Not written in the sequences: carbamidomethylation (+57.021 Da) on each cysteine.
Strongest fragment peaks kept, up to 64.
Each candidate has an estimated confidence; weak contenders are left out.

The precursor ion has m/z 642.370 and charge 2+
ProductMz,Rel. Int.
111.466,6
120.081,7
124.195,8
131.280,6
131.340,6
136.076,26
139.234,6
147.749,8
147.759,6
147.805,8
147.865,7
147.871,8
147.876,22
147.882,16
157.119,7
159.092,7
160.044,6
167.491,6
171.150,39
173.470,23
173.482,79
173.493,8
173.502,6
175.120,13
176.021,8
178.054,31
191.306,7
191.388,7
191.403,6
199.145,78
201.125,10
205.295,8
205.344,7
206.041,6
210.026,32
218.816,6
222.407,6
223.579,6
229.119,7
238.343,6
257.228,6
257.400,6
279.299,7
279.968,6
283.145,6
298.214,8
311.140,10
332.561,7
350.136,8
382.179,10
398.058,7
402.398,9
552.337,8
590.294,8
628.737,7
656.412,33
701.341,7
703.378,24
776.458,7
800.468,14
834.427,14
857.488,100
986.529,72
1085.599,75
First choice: VVVEGGSPIGTIR
Conf.: 99%
Elemental formula: C56H98N16O18; Explained intensity: 44%; Bond coverage: 6 of 12; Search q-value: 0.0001; Protein match: 2,3-bisphosphoglycerate-independent phosphoglycerate mutase (gpmI, Q72BL6); Position in protein: 236-248; Measured neutral mass: 1282.725 Da; Order not fixed by the main ion series: G6-S7, P8-I12
Matched peaks: y(1) 175.120 | y(6) 656.412 | y(8) 800.468 | y(9) 857.488 | y(10) 986.529 | y(11) 1085.599 | b(2) 199.145 | b(3) 298.214 | a(2) 171.150 | internal-VE-CO 201.125 | internal-VE 229.119

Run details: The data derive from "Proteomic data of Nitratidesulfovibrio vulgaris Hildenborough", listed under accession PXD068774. The analysed material came from Nitratidesulfovibrio vulgaris str. Hildenborough. The study examines how the sulfonamide antibiotic sulfamethoxazole (SMX) affects the physiology and proteome of the sulfate-reducing bacterium Nitratidesulfovibrio vulgaris Hildenborough, which transforms SMX anaerobically. Triplicate cultures grown on hydrogen plus acetate with sulfate, with or without 100 µM SMX, and SMX cultures grown with lactate and sulfate were harvested in stationary phase for label-free shotgun proteomics. The sample: strain: Hildenborough DSM 644; material: whole cell pellet; treatment: no sulfamethoxazole; dose: 0 µM; medium: hydrogen, acetate, sulfate; time: day 31, late stationary phase; extract: tryptic digest of crude extract. The protease used was trypsin. MS instrument: Orbitrap Fusion | fragmentation: HCD.